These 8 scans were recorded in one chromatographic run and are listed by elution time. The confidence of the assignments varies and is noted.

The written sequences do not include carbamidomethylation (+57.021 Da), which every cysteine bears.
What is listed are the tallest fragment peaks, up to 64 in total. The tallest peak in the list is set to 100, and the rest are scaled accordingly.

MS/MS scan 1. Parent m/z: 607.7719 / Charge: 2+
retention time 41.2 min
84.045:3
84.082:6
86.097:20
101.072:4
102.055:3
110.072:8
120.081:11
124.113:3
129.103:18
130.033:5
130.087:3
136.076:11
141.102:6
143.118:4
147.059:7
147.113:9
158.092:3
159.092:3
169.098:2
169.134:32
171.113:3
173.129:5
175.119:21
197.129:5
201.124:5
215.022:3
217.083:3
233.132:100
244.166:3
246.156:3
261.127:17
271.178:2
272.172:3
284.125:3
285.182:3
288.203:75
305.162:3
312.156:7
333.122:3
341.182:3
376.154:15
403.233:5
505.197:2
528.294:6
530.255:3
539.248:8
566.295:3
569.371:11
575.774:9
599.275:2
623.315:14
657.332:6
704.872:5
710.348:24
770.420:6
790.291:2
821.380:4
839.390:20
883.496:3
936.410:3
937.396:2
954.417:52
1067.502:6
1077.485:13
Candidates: {"M(+15.99)IDESGYDIR": "near certain, 99%"}
Precursor mass error: +0.6 ppm; Matched intensity: 65%; Cleavages seen: 9 of 9
Assignments:
84.045:3 = immonium E-H2O
84.082:6 = n/a
86.097:20 = immonium L/I
101.072:4 = n/a
102.055:3 = immonium E
110.072:8 = n/a
120.081:11 = n/a
124.113:3 = n/a
129.103:18 = n/a
130.033:5 = n/a
130.087:3 = n/a
136.076:11 = immonium Y
141.102:6 = n/a
143.118:4 = n/a
147.059:7 = n/a
147.113:9 = n/a
158.092:3 = y1-NH3
159.092:3 = n/a
169.098:2 = n/a
169.134:32 = n/a
171.113:3 = n/a
173.129:5 = n/a
175.119:21 = y1
197.129:5 = b2-CH4SO
201.124:5 = n/a
215.022:3 = n/a
217.083:3 = int. ES
233.132:100 = a2
244.166:3 = n/a
246.156:3 = n/a
261.127:17 = b2
271.178:2 = y2-NH3
272.172:3 = n/a
284.125:3 = n/a
285.182:3 = n/a
288.203:75 = y2
305.162:3 = n/a
312.156:7 = b3-CH4SO
333.122:3 = n/a
341.182:3 = n/a
376.154:15 = b3
403.233:5 = y3
505.197:2 = b4
528.294:6 = n/a
530.255:3 = n/a
539.248:8 = n/a
566.295:3 = y4
569.371:11 = n/a
575.774:9 = precursor-CH4SO 2+
599.275:2 = n/a
623.315:14 = y5
657.332:6 = n/a
704.872:5 = n/a
710.348:24 = y6
770.420:6 = n/a
790.291:2 = n/a
821.380:4 = y7-H2O
839.390:20 = y7
883.496:3 = n/a
936.410:3 = y8-H2O
937.396:2 = y8-NH3
954.417:52 = y8
1067.502:6 = y9
1077.485:13 = n/a

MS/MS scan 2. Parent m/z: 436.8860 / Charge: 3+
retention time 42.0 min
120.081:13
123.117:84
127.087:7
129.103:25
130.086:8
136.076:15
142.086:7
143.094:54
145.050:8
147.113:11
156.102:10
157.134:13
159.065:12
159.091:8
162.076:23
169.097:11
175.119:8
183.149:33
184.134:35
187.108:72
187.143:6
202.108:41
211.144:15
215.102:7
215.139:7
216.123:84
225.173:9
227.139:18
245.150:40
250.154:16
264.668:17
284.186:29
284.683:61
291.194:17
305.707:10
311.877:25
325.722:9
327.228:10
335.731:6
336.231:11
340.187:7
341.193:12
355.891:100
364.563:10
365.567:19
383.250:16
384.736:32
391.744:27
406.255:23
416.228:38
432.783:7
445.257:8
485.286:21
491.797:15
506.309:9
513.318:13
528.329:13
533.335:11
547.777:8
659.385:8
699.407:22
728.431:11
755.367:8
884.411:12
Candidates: {"DVPLEAEVDHGK": "very likely, 90%"}
Precursor mass error: +0.3 ppm; Matched intensity: 12%; Cleavages seen: 5 of 11
Assignments:
120.081:13 = n/a
123.117:84 = n/a
127.087:7 = n/a
129.103:25 = y1-H2O
130.086:8 = y1-NH3
136.076:15 = n/a
142.086:7 = n/a
143.094:54 = n/a
145.050:8 = n/a
147.113:11 = y1
156.102:10 = n/a
157.134:13 = n/a
159.065:12 = n/a
159.091:8 = n/a
162.076:23 = n/a
169.097:11 = n/a
175.119:8 = n/a
183.149:33 = n/a
184.134:35 = n/a
187.108:72 = a2
187.143:6 = n/a
202.108:41 = n/a
211.144:15 = n/a
215.102:7 = b2
215.139:7 = n/a
216.123:84 = n/a
225.173:9 = n/a
227.139:18 = n/a
245.150:40 = n/a
250.154:16 = n/a
264.668:17 = n/a
284.186:29 = n/a
284.683:61 = n/a
291.194:17 = n/a
305.707:10 = n/a
311.877:25 = n/a
325.722:9 = n/a
327.228:10 = n/a
335.731:6 = n/a
336.231:11 = n/a
340.187:7 = n/a
341.193:12 = y3
355.891:100 = n/a
364.563:10 = n/a
365.567:19 = n/a
383.250:16 = n/a
384.736:32 = n/a
391.744:27 = n/a
406.255:23 = n/a
416.228:38 = n/a
432.783:7 = n/a
445.257:8 = n/a
485.286:21 = n/a
491.797:15 = n/a
506.309:9 = n/a
513.318:13 = n/a
528.329:13 = n/a
533.335:11 = n/a
547.777:8 = y10 2+
659.385:8 = n/a
699.407:22 = n/a
728.431:11 = n/a
755.367:8 = y7
884.411:12 = y8

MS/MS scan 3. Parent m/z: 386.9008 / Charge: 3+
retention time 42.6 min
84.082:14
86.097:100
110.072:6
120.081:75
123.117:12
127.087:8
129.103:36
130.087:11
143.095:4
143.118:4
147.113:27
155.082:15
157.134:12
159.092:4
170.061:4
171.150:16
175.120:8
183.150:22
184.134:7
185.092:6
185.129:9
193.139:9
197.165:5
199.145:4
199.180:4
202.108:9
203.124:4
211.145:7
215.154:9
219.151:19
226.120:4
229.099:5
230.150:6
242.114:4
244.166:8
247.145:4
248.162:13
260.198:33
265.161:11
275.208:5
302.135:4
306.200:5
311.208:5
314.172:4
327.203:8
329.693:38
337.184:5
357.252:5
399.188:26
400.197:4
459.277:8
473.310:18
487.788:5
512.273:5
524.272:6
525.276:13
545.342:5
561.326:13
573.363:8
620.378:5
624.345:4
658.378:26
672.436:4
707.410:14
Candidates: {"IAGPISFPTKK": "near certain, 99%"}
Precursor mass error: -0.2 ppm; Matched intensity: 44%; Cleavages seen: 7 of 10
Assignments:
84.082:14 = immonium K-NH3
86.097:100 = immonium L/I
110.072:6 = n/a
120.081:75 = immonium F
123.117:12 = n/a
127.087:8 = n/a
129.103:36 = y1-H2O
130.087:11 = y1-NH3
143.095:4 = n/a
143.118:4 = n/a
147.113:27 = y1
155.082:15 = n/a
157.134:12 = a2
159.092:4 = n/a
170.061:4 = n/a
171.150:16 = n/a
175.120:8 = n/a
183.150:22 = n/a
184.134:7 = n/a
185.092:6 = n/a
185.129:9 = b2
193.139:9 = n/a
197.165:5 = n/a
199.145:4 = n/a
199.180:4 = n/a
202.108:9 = n/a
203.124:4 = n/a
211.145:7 = n/a
215.154:9 = n/a
219.151:19 = n/a
226.120:4 = int. AGP
229.099:5 = n/a
230.150:6 = n/a
242.114:4 = n/a
244.166:8 = n/a
247.145:4 = n/a
248.162:13 = n/a
260.198:33 = n/a
265.161:11 = n/a
275.208:5 = y2
302.135:4 = n/a
306.200:5 = n/a
311.208:5 = n/a
314.172:4 = n/a
327.203:8 = int. PTK
329.693:38 = n/a
337.184:5 = n/a
357.252:5 = n/a
399.188:26 = n/a
400.197:4 = n/a
459.277:8 = y8 2+
473.310:18 = y4
487.788:5 = y9 2+
512.273:5 = n/a
524.272:6 = n/a
525.276:13 = n/a
545.342:5 = n/a
561.326:13 = n/a
573.363:8 = n/a
620.378:5 = y5
624.345:4 = n/a
658.378:26 = n/a
672.436:4 = n/a
707.410:14 = y6

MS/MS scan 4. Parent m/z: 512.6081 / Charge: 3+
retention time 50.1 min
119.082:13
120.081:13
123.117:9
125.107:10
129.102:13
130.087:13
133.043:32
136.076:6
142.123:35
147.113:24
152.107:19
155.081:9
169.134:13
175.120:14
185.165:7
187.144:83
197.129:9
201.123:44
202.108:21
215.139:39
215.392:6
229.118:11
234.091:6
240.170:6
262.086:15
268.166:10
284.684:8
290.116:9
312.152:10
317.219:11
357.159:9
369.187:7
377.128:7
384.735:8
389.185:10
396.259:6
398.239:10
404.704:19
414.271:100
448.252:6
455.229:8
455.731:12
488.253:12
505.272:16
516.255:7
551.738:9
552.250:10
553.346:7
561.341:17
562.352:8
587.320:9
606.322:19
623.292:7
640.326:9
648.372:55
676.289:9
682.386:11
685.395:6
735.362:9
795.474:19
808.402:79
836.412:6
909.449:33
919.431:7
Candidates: {"AAM(+15.99)VVVLTETGTTAR": "very likely, 90%"}
Precursor mass error: -0.0 ppm; Matched intensity: 10%; Cleavages seen: 10 of 14
Assignments:
119.082:13 = n/a
120.081:13 = n/a
123.117:9 = n/a
125.107:10 = n/a
129.102:13 = n/a
130.087:13 = n/a
133.043:32 = n/a
136.076:6 = n/a
142.123:35 = n/a
147.113:24 = n/a
152.107:19 = n/a
155.081:9 = n/a
169.134:13 = n/a
175.120:14 = y1
185.165:7 = n/a
187.144:83 = n/a
197.129:9 = n/a
201.123:44 = n/a
202.108:21 = n/a
215.139:39 = n/a
215.392:6 = n/a
229.118:11 = n/a
234.091:6 = n/a
240.170:6 = n/a
262.086:15 = n/a
268.166:10 = n/a
284.684:8 = n/a
290.116:9 = b3
312.152:10 = n/a
317.219:11 = n/a
357.159:9 = n/a
369.187:7 = n/a
377.128:7 = n/a
384.735:8 = n/a
389.185:10 = b4
396.259:6 = n/a
398.239:10 = n/a
404.704:19 = n/a
414.271:100 = n/a
448.252:6 = y4
455.229:8 = n/a
455.731:12 = n/a
488.253:12 = b5
505.272:16 = y5
516.255:7 = n/a
551.738:9 = n/a
552.250:10 = n/a
553.346:7 = n/a
561.341:17 = n/a
562.352:8 = n/a
587.320:9 = b6
606.322:19 = y6
623.292:7 = n/a
640.326:9 = n/a
648.372:55 = n/a
676.289:9 = n/a
682.386:11 = n/a
685.395:6 = n/a
735.362:9 = y7
795.474:19 = n/a
808.402:79 = n/a
836.412:6 = y8
909.449:33 = n/a
919.431:7 = n/a

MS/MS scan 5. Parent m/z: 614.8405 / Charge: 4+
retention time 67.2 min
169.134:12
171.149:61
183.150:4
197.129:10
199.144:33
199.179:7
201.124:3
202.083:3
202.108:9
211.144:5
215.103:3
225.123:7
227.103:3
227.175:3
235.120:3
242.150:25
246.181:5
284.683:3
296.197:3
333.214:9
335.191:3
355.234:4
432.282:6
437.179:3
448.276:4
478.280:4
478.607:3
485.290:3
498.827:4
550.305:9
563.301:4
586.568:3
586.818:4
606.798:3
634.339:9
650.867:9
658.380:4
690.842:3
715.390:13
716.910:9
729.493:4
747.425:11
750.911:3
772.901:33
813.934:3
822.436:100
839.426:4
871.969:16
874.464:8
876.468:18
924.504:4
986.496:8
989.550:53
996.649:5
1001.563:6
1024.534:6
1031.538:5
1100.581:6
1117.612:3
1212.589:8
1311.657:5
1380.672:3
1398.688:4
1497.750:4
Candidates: {"IPVVSNVDAEPHSDPAVIKDILK": "toss-up, 60%"}
Assignments:
169.134:12 = n/a
171.149:61 = n/a
183.150:4 = a2
197.129:10 = n/a
199.144:33 = n/a
199.179:7 = n/a
201.124:3 = n/a
202.083:3 = n/a
202.108:9 = n/a
211.144:5 = b2
215.103:3 = n/a
225.123:7 = n/a
227.103:3 = n/a
227.175:3 = n/a
235.120:3 = n/a
242.150:25 = n/a
246.181:5 = n/a
284.683:3 = n/a
296.197:3 = n/a
333.214:9 = n/a
335.191:3 = n/a
355.234:4 = n/a
432.282:6 = n/a
437.179:3 = n/a
448.276:4 = n/a
478.280:4 = y13 3+
478.607:3 = n/a
485.290:3 = n/a
498.827:4 = y9 2+
550.305:9 = n/a
563.301:4 = n/a
586.568:3 = y22 4+
586.818:4 = y22 4+ 13C
606.798:3 = n/a
634.339:9 = n/a
650.867:9 = n/a
658.380:4 = n/a
690.842:3 = n/a
715.390:13 = n/a
716.910:9 = y13 2+
729.493:4 = y6
747.425:11 = n/a
750.911:3 = n/a
772.901:33 = n/a
813.934:3 = n/a
822.436:100 = n/a
839.426:4 = n/a
871.969:16 = n/a
874.464:8 = y16 2+
876.468:18 = n/a
924.504:4 = n/a
986.496:8 = n/a
989.550:53 = n/a
996.649:5 = y9
1001.563:6 = n/a
1024.534:6 = b10
1031.538:5 = n/a
1100.581:6 = n/a
1117.612:3 = n/a
1212.589:8 = n/a
1311.657:5 = n/a
1380.672:3 = n/a
1398.688:4 = n/a
1497.750:4 = n/a
Likely interfering peptide: VVVDELRPEFPEVSVK, charge 3, m/z 614.67; its peaks: b2 199.144, y2 246.181, y3 333.214, y4 432.282, y6 658.380, y9 1031.538

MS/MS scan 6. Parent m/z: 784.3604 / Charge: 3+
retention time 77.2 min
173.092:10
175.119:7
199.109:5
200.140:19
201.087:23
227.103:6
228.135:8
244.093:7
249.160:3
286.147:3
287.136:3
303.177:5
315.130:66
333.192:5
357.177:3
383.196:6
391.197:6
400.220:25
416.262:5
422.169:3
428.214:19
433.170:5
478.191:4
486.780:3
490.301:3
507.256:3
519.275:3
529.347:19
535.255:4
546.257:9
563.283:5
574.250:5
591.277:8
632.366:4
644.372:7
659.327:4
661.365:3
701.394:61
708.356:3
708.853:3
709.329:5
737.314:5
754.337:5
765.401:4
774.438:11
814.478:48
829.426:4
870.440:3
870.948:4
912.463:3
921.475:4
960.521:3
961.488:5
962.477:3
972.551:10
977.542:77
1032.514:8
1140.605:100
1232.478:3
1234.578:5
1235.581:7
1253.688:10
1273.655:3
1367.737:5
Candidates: {"HDDVFM(+15.99)LDGEGM(+15.99)PTIGNPFVK": "very likely, 90%"}
Precursor mass error: -0.7 ppm; Matched intensity: 5%; Cleavages seen: 5 of 20
Assignments:
173.092:10 = n/a
175.119:7 = n/a
199.109:5 = n/a
200.140:19 = n/a
201.087:23 = n/a
227.103:6 = n/a
228.135:8 = n/a
244.093:7 = n/a
249.160:3 = n/a
286.147:3 = n/a
287.136:3 = n/a
303.177:5 = n/a
315.130:66 = n/a
333.192:5 = n/a
357.177:3 = n/a
383.196:6 = n/a
391.197:6 = n/a
400.220:25 = n/a
416.262:5 = n/a
422.169:3 = n/a
428.214:19 = n/a
433.170:5 = n/a
478.191:4 = n/a
486.780:3 = y9 2+
490.301:3 = y4
507.256:3 = n/a
519.275:3 = n/a
529.347:19 = n/a
535.255:4 = n/a
546.257:9 = n/a
563.283:5 = n/a
574.250:5 = n/a
591.277:8 = n/a
632.366:4 = n/a
644.372:7 = n/a
659.327:4 = n/a
661.365:3 = y6
701.394:61 = n/a
708.356:3 = n/a
708.853:3 = n/a
709.329:5 = n/a
737.314:5 = n/a
754.337:5 = n/a
765.401:4 = n/a
774.438:11 = y7
814.478:48 = n/a
829.426:4 = n/a
870.440:3 = n/a
870.948:4 = n/a
912.463:3 = n/a
921.475:4 = n/a
960.521:3 = n/a
961.488:5 = n/a
962.477:3 = n/a
972.551:10 = y9
977.542:77 = n/a
1032.514:8 = n/a
1140.605:100 = n/a
1232.478:3 = b11
1234.578:5 = n/a
1235.581:7 = n/a
1253.688:10 = n/a
1273.655:3 = n/a
1367.737:5 = n/a
Likely interfering peptide: AENIYYIGDLIQR, charge 2, m/z 784.41; its peaks: y1 175.119, b2 201.087, y2 303.177, b3 315.130, y3 416.262, b4 428.214, y4 529.347, b5 591.277, y5 644.372, y6 701.394, b6 754.337, y7 814.478, y8 977.542, y9 1140.605, y10 1253.688, y11 1367.737

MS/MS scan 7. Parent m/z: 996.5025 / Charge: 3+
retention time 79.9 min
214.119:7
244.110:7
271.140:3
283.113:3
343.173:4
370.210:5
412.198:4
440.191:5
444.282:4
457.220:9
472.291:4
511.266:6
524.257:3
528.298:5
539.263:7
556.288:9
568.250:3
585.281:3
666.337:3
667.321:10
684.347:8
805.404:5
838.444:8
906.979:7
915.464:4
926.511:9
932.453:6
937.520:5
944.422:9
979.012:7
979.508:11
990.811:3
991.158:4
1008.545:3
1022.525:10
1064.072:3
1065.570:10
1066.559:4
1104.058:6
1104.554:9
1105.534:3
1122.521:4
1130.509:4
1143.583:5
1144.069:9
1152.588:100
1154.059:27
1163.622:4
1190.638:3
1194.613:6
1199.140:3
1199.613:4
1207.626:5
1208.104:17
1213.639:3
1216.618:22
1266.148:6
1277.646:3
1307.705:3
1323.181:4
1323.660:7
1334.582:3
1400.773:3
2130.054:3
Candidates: {"WGVNVQPYSGSPANFAAYTALLRPHDR": "very likely, 90%"}
Precursor mass error: +0.6 ppm; Matched intensity: 63%; Cleavages seen: 10 of 26
Assignments:
214.119:7 = int. VN
244.110:7 = b2
271.140:3 = int. GVN
283.113:3 = n/a
343.173:4 = b3
370.210:5 = int. GVNV
412.198:4 = n/a
440.191:5 = b4-NH3
444.282:4 = n/a
457.220:9 = b4
472.291:4 = n/a
511.266:6 = n/a
524.257:3 = y4
528.298:5 = a5
539.263:7 = b5-NH3
556.288:9 = b5
568.250:3 = n/a
585.281:3 = n/a
666.337:3 = b6-H2O
667.321:10 = b6-NH3
684.347:8 = b6
805.404:5 = n/a
838.444:8 = n/a
906.979:7 = y16 2+
915.464:4 = n/a
926.511:9 = n/a
932.453:6 = n/a
937.520:5 = n/a
944.422:9 = n/a
979.012:7 = y18 2+
979.508:11 = y18 2+ 13C
990.811:3 = precursor-NH3 3+
991.158:4 = n/a
1008.545:3 = n/a
1022.525:10 = y19 2+
1064.072:3 = n/a
1065.570:10 = n/a
1066.559:4 = n/a
1104.058:6 = y20 2+
1104.554:9 = y20 2+ 13C
1105.534:3 = n/a
1122.521:4 = n/a
1130.509:4 = n/a
1143.583:5 = y21-H2O 2+
1144.069:9 = y21-NH3 2+
1152.588:100 = y21 2+
1154.059:27 = n/a
1163.622:4 = n/a
1190.638:3 = n/a
1194.613:6 = n/a
1199.140:3 = n/a
1199.613:4 = n/a
1207.626:5 = y22-H2O 2+
1208.104:17 = y22-NH3 2+
1213.639:3 = n/a
1216.618:22 = y22 2+
1266.148:6 = y23 2+
1277.646:3 = n/a
1307.705:3 = n/a
1323.181:4 = y24 2+
1323.660:7 = n/a
1334.582:3 = n/a
1400.773:3 = n/a
2130.054:3 = n/a

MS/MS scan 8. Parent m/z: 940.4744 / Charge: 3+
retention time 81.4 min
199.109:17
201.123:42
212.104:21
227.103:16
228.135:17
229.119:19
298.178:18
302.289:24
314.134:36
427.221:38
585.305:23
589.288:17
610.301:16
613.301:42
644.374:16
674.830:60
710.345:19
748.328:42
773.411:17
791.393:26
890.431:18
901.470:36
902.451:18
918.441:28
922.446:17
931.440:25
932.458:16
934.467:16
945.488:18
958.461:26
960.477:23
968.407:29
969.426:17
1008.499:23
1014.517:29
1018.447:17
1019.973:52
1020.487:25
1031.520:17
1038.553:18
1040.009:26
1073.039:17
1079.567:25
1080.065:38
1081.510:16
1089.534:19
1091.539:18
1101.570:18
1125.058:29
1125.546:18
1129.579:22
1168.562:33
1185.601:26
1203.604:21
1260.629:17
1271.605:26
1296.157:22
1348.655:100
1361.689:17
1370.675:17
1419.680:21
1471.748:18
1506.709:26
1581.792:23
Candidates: {"EVADFLGTVHHSYVYTVQEGLDAIR": "very likely, 90%"}
Precursor mass error: +3.1 ppm; Matched intensity: 16%; Cleavages seen: 9 of 24
Assignments:
199.109:17 = n/a
201.123:42 = a2
212.104:21 = n/a
227.103:16 = n/a
228.135:17 = n/a
229.119:19 = b2
298.178:18 = n/a
302.289:24 = n/a
314.134:36 = n/a
427.221:38 = n/a
585.305:23 = n/a
589.288:17 = n/a
610.301:16 = n/a
613.301:42 = n/a
644.374:16 = y6
674.830:60 = n/a
710.345:19 = n/a
748.328:42 = n/a
773.411:17 = y7
791.393:26 = n/a
890.431:18 = n/a
901.470:36 = y8
902.451:18 = n/a
918.441:28 = n/a
922.446:17 = n/a
931.440:25 = n/a
932.458:16 = b9
934.467:16 = precursor-H2O 3+
945.488:18 = n/a
958.461:26 = n/a
960.477:23 = n/a
968.407:29 = n/a
969.426:17 = n/a
1008.499:23 = n/a
1014.517:29 = n/a
1018.447:17 = n/a
1019.973:52 = n/a
1020.487:25 = n/a
1031.520:17 = n/a
1038.553:18 = n/a
1040.009:26 = n/a
1073.039:17 = y19 2+
1079.567:25 = n/a
1080.065:38 = n/a
1081.510:16 = n/a
1089.534:19 = n/a
1091.539:18 = n/a
1101.570:18 = y10
1125.058:29 = n/a
1125.546:18 = n/a
1129.579:22 = y20 2+
1168.562:33 = n/a
1185.601:26 = n/a
1203.604:21 = n/a
1260.629:17 = y22 2+
1271.605:26 = n/a
1296.157:22 = y23 2+
1348.655:100 = n/a
1361.689:17 = n/a
1370.675:17 = n/a
1419.680:21 = n/a
1471.748:18 = n/a
1506.709:26 = n/a
1581.792:23 = n/a

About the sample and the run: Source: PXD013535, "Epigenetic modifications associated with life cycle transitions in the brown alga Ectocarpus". The analysed material came from Ectocarpus siliculosus. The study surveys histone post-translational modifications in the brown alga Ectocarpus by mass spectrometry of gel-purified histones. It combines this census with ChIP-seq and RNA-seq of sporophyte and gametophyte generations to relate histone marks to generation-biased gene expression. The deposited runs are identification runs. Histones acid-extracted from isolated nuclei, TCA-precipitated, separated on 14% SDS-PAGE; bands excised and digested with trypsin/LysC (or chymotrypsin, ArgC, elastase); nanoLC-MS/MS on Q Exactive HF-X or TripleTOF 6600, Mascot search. Conditions of this sample: strain: Ec32; material: histones from isolated nuclei; extract: acid-extracted histones, SDS-PAGE gel band, protease digest. Protease for the digest: trypsin. Recorded with HCD fragmentation (instrument: Q Exactive HF-X).